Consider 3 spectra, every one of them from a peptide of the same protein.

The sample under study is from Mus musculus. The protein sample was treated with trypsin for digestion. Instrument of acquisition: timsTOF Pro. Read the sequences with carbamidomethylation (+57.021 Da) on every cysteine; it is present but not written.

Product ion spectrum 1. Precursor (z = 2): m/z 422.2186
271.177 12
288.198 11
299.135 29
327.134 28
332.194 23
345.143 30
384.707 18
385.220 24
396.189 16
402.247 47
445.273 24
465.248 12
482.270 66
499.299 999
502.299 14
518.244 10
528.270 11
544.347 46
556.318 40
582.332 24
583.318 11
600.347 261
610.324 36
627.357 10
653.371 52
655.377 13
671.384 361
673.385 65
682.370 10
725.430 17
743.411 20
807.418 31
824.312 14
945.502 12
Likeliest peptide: GDATPNLR (0.99)
Explained peaks: {"271.177": "y2-NH3", "327.134": "b4-H2O", "345.143": "b4", "384.707": "y7-H2O²⁺", "385.220": "y3-NH3", "402.247": "y3", "482.270": "y4-NH3", "499.299": "y4", "582.332": "y5-H2O", "583.318": "y5-NH3", "600.347": "y5", "653.371": "y6-H2O", "671.384": "y6"}

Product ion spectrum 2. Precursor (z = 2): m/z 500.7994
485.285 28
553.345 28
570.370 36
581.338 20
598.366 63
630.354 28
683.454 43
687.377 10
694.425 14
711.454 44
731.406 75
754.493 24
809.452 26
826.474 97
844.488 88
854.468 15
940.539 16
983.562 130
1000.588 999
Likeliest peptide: RLTGGLLDR (0.99)
Explained peaks: {"485.285": "b5", "570.370": "a6", "581.338": "b6-NH3", "598.366": "b6", "630.354": "y6", "683.454": "a7", "694.425": "b7-NH3", "711.454": "b7", "731.406": "y7", "809.452": "b8-NH3", "826.474": "b8", "844.488": "y8", "1000.588": "prec"}

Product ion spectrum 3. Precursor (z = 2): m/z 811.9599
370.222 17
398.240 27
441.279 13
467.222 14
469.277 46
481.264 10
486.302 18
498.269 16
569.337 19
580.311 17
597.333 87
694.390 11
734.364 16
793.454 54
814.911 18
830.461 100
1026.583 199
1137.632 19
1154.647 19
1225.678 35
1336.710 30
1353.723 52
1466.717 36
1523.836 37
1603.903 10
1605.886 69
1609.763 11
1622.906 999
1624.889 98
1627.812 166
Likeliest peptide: VGLQAQPVPEETVKK (0.99)
Explained peaks: {"398.240": "b4", "441.279": "a5", "469.277": "b5", "569.337": "a6", "580.311": "b6-NH3", "597.333": "b6", "694.390": "b7", "793.454": "b8", "830.461": "y7", "1026.583": "y9", "1137.632": "y10-NH3", "1154.647": "y10", "1225.678": "y11", "1336.710": "y12-NH3", "1353.723": "y12", "1523.836": "y14", "1622.906": "prec"}

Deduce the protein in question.
Ankyrin-3 (Ank3, G5E8K5).